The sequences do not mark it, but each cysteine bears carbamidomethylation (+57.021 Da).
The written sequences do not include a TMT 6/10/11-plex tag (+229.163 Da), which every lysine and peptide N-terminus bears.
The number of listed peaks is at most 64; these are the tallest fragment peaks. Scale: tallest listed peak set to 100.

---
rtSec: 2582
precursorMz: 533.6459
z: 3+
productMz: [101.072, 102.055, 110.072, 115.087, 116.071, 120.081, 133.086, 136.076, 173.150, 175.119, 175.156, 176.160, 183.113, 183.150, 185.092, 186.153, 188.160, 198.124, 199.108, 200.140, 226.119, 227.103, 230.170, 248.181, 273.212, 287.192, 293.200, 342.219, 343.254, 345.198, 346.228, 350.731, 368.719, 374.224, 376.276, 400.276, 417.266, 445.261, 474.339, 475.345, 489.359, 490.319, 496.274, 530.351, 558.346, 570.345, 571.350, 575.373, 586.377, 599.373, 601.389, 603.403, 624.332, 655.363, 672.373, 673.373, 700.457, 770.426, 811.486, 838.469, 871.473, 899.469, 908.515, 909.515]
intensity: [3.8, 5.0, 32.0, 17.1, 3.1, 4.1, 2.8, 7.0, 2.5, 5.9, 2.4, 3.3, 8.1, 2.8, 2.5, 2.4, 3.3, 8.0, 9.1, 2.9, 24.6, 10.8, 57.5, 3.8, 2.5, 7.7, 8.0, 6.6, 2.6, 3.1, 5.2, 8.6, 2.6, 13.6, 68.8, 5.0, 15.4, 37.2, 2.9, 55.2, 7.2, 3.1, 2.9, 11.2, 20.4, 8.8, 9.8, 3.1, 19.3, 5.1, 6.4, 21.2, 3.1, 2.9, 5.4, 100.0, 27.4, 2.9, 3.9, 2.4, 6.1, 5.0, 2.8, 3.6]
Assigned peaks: 101.07 is imm Q, 102.06 is imm E, 198.12 is int(PQ-CO), 199.11 is int(PE-CO), 226.12 is int(PQ), 227.10 is int(PE), 230.17 is whole tag, 287.19 is b1, 342.22 is y4-NH3++, 346.23 is a2, 350.73 is y4++, 374.22 is b2, 376.28 is y1, 417.27 is a3, 445.26 is b3, 475.35 is y2, 530.35 is a4, 558.35 is b4, 586.38 is y3-NH3, 603.40 is y3, 655.36 is b5-H2O, 673.37 is b5, 700.46 is y4, 770.43 is b6, 811.49 is y5-H2O, 871.47 is a7, 899.47 is b7
Possible peptides:
1. GSALDPEPQVK (almost certain, 99%)
Modified residues: only the fixed ones
Chemical formula: C65[13C]8H121N15[15N]2O22
Error: +4.8 ppm
Backbone bonds with an ion: 10 of 10
Source protein: Heterochromatin protein 1-binding protein 3 (Hp1bp3, Q3TEA8)
Organism: Mus musculus
Observed mass: 1597.916 Da
Residues whose order the peaks leave open: none

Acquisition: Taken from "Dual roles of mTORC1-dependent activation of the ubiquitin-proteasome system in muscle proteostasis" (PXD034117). Sample source (organism): Mus musculus. Sample details: material: skeletal muscle. The digesting enzyme was trypsin. The instrument was Q Exactive HF.